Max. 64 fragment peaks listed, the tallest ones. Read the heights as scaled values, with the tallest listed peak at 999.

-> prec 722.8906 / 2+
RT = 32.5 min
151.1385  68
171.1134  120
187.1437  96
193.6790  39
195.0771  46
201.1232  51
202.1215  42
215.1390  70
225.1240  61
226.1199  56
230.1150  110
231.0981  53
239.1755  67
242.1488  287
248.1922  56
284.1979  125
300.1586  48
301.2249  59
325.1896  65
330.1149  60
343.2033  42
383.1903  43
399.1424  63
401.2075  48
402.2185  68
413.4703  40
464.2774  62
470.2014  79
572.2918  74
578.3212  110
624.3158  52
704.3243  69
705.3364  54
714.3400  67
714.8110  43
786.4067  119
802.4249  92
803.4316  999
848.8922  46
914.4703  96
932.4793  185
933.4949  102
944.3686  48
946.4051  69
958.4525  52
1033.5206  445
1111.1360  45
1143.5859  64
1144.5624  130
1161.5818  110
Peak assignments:
  151.14 y1
  171.11 b2
  226.12 PQ internal
  230.12 QT internal
  231.10 TE internal
  242.15 LQ internal
  284.20 b3
  402.22 y7++
  464.28 y4
  572.29 y10-H2O++
  578.32 y5
  786.41 y7-NH3
  803.43 y7
  914.47 y8-H2O
  932.48 y8
  1033.52 y9
  1144.56 y10-NH3
  1161.58 y10
Match: GLLQTEPQNNQAK[+4.0251]
Probability: 0.99
Precursor mass error: +3.2 ppm | Intensity explained: 63% | Cleavages seen: 8 of 12 | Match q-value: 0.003 | Protein: Mitochondrial fission 1 protein (FIS1, Q9Y3D6) | Measured neutral mass: 1443.767 Da | Stretches of unproven order: G1-L2, P7-Q8, N10-A12

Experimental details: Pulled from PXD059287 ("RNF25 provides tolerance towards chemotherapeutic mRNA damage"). Derived from Homo sapiens. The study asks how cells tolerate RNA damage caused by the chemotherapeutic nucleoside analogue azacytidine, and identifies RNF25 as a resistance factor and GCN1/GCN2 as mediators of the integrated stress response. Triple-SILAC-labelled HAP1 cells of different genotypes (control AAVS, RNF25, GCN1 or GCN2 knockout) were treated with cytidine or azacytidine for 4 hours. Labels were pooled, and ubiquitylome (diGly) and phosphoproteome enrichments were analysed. Conditions of this sample: strain: HAP1; material: cells; dose: 5 µM; time: 4 hours; extract: diGly (ubiquitin remnant) peptide enrichment. Digested with trypsin. Measured on Q Exactive Plus (HCD).